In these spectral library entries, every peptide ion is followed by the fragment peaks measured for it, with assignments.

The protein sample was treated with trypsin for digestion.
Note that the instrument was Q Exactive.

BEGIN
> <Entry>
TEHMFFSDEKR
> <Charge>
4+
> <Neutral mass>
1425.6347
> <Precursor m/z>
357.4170
   Peak m/z  norm. int.  annotation
-----------------------------------
    103.055          54
    110.072         237  H immonium
    112.087          28 R-NH3 immonium
    115.087          14
    116.071          26
    120.082        1000  F immonium
    129.103         107
    131.119          39
    143.118         492
    143.598          23    y2-NH3++
    157.061          12
    158.093          34      y1-NH3
    166.062          22
    171.113          71
    175.120         359          y1
    193.109          23
    195.113          23
    199.114          35
    199.181          17
    203.101          71          a2
    206.100          23
    207.100          83
    216.633          29        y3++
    221.104         116
    240.136          26 EK-H2O internal
    246.129          11
    249.099         144 EH-H2O internal
    251.123          62 MF-CO internal
    255.146         129
    257.097          27
    258.146          20 EK internal
    267.110         101 EH internal
    267.150          43
    269.108          34 HM internal
    272.172         181
    274.123          26
    279.117          20 MF internal
    286.188          55      y2-NH3
    303.216         159          y2
    304.142          11
    313.199          22
    317.663          27        y5++
    350.147          49      b3-H2O
    351.157          34
    368.158          63          b3
    380.140          76 EHM-H2O internal
    397.223          21
    398.151         119 EHM internal
    405.127          11
    414.249         351      y3-H2O
    415.179          36
    415.234          13      y3-NH3
    432.205         247
    432.259         110          y3
    499.206          39
    527.209          27
    545.289         637
    547.288         111          y4
    616.311          14      y5-H2O
    617.299          14
    634.319         218          y5
    646.276          11
    781.387          76          y6
    928.449          13          y7
END
Posterior probability: 99%

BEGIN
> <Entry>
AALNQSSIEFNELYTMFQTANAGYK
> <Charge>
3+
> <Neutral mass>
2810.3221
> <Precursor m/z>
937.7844
   Peak m/z  norm. int.  annotation
-----------------------------------
    101.072          93  Q immonium
    102.056         190  E immonium
    110.072          53
    115.087          85          a2
    119.050          76
    120.081         891  F immonium
    129.103         188      y1-H2O
    130.087          87      y1-NH3
    136.076        1000  Y immonium
    143.081          66          b2
    147.113         245          y1
    157.097         103
    169.133         113
    186.088         118 AN internal
    197.129         103
    205.101         145 TM-CO internal
    207.099         225
    215.139          55
    216.098          56 QS internal
    226.083         190 NE-H2O internal
    228.134         150 LN internal
    233.095          81 TM internal
    243.110         224 NQ internal
    244.093         183 NE internal
    247.108         142
    251.121         105
    256.165          63          b3
    259.108          62
    262.119         113 FN internal
    276.135         188 FQ internal
    310.176         165          y2
    325.188          70
    339.165          62 NEL-H2O internal
    357.176          59 NEL internal
    367.199         329          y3
    391.162         139 EFN internal
    438.235         373          y4
    443.443          61
    451.231          63
    498.268          99          b5
    535.251          85      y5-NH3
    552.279         328          y5
    564.317         105
    623.316         329          y6
    653.316          56
    655.302          55      b7-NH3
    717.338          65
    724.367         534          y7
    767.400          59      b8-H2O
    768.388          57      b8-NH3
    835.396         225      y8-NH3
    852.416         272          y8
    897.440          54      b9-NH3
    914.465          66          b9
    999.486         644          y9
   1061.512          59         b10
   1130.527         284         y10
   1231.574         272         y11
   1304.605         199         b12
   1394.645         146         y12
   2548.931          55
   2633.343          52
   2643.442          61
   2723.019          59
END
Posterior probability: 99%